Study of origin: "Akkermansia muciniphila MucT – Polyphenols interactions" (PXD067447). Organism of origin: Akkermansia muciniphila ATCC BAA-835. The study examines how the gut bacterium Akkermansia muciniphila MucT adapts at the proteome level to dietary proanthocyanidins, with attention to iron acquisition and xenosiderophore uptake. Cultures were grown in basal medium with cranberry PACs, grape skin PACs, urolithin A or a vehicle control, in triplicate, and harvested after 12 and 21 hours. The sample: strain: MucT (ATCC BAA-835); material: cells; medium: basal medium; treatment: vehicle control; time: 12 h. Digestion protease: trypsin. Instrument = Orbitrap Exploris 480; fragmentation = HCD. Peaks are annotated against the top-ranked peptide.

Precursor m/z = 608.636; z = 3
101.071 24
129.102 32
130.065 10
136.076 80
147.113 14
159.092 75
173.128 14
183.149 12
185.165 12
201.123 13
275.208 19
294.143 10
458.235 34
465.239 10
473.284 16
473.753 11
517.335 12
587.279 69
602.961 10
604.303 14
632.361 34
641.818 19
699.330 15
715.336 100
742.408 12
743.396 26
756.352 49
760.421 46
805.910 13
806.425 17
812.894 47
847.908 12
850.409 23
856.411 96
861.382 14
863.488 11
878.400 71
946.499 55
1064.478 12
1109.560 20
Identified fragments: 101.071 -> Q immonium, 129.102 -> y1-18, 136.076 -> Y immonium, 147.113 -> y1, 159.092 -> W immonium, 275.208 -> y2, 294.143 -> b5^2, 458.235 -> b4, 465.239 -> y7-17^2, 473.753 -> y7^2, 517.335 -> y4, 587.279 -> b5, 602.961 -> prec-17^3, 632.361 -> y5, 715.336 -> b6, 742.408 -> y6-18, 743.396 -> y6-17, 760.421 -> y6, 850.409 -> a7, 878.400 -> b7, 946.499 -> y7, 1064.478 -> b8, 1109.560 -> y8
Sequences that fit:
- RETAEQYWQDLEKK | almost certain
Modified residues: none; Elemental formula: C80H122N22O27; Intensity explained: 67%; Cleavages seen: 9 of 13; Protein's organism: Akkermansia muciniphila; Observed mass: 1822.886 Da; Residues the ladder does not order: R1-A4, L11-E12